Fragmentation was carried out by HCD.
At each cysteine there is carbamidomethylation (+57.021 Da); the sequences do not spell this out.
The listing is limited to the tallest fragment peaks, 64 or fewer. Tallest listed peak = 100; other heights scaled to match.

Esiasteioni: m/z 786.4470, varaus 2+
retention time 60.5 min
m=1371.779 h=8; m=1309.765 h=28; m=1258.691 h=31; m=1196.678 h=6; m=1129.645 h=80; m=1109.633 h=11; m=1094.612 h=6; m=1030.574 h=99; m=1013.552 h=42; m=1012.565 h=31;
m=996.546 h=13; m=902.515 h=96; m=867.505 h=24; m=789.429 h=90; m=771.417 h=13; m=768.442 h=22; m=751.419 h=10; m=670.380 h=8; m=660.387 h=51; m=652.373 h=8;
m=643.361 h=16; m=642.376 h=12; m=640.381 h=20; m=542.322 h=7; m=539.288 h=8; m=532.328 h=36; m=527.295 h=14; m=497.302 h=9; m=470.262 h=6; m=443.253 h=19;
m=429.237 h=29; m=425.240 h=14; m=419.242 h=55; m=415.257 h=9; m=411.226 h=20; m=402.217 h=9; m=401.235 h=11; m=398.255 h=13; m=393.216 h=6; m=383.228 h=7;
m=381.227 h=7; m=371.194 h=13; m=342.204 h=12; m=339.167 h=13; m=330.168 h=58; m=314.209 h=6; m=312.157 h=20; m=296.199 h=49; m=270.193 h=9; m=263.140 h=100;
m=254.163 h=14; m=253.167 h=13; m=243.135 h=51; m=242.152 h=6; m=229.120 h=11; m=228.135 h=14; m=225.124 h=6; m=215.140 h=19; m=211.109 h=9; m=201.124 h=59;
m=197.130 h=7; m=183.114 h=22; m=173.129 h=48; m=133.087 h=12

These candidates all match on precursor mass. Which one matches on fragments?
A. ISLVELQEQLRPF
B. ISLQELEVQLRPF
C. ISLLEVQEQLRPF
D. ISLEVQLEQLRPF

D. b and y ions matched to peaks: 12 for A, 9 for B, 10 for C and 16 for D.

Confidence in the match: secure, 99%
Interpreted peaks: y2+ (263.140), y3+ (419.242), y4+ (532.328), y5+ (660.387), y6+ (789.429), y7+ (902.515), y8+ (1030.574), y9+ (1129.645), y10+ (1258.691), y11+ (1371.779), b2+ (201.124), b3+ (314.209), b4+ (443.253), b5+ (542.322), b6+ (670.380), b11+ (1309.765), y3-H2O+ (401.235), y3-NH3+ (402.217), y5-NH3+ (643.361), y6-H2O+ (771.417), y8-H2O+ (1012.565), y8-NH3+ (1013.552), b2-H2O+ (183.114), b3-H2O+ (296.199), b4-H2O+ (425.240), b6-H2O+ (652.373), a2+ (173.129), a4+ (415.257), internal EV-H2O (211.109), internal LE-CO (215.140), internal LE-H2O (225.124), internal VQ (228.135), internal EV (229.120), internal QL (242.152), internal LE (243.135), internal RP (254.163), internal LR (270.193), internal SLE-H2O (312.157), internal SLE (330.168), internal LEV (342.204), internal QLE (371.194), internal QLR (398.255), internal SLEV (429.237), internal LEVQ (470.262), internal EQLR (527.295)